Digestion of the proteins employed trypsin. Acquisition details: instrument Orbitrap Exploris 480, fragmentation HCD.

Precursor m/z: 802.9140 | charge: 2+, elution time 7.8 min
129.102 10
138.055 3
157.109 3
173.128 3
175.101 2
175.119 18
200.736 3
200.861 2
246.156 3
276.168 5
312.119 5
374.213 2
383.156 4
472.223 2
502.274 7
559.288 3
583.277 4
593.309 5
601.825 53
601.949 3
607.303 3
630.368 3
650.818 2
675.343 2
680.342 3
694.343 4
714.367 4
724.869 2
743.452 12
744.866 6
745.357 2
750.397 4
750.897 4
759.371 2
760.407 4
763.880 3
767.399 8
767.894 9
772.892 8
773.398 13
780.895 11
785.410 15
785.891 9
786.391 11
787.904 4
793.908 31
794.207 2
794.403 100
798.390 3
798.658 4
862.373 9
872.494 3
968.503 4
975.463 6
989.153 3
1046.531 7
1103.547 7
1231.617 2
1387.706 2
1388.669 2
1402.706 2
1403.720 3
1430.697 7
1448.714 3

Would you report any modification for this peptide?
Yes, the following: propionamide on C6.

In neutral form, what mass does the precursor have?
1603.813 Da [(m/z − 1.00728) × 2].

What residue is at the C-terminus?
Arginine, written R.

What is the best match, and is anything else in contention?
{"VTSDRC(pam)ELKQQAR": 0.90}

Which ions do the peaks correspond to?
- y1, 175.119
- y2, 246.156
- y3, 374.213
- y4, 502.274
- y5, 630.368
- y6, 743.452
- y7, 872.494
- y8, 1046.531
- y9++, 601.825
- b5, 559.288
- b7, 862.373
- b8, 975.463
- b9, 1103.547
- b10, 1231.617
- b11++, 680.342
- b12, 1430.697
- y1-H2O, 157.109
- y9-NH3++, 593.309
- y10-NH3++, 650.818
- y11-NH3++, 694.343
- y12-NH3++, 744.866
- b10-H2O++, 607.303
- a2, 173.128
- a12, 1402.706
- precursor-H2O++, 793.908
- precursor-NH3++, 794.403
- a12 M+1, 1403.720

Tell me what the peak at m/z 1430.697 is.
m/z 1430.697 = b12; the first 12 residues (VTSDRCELKQQA), charge 1+.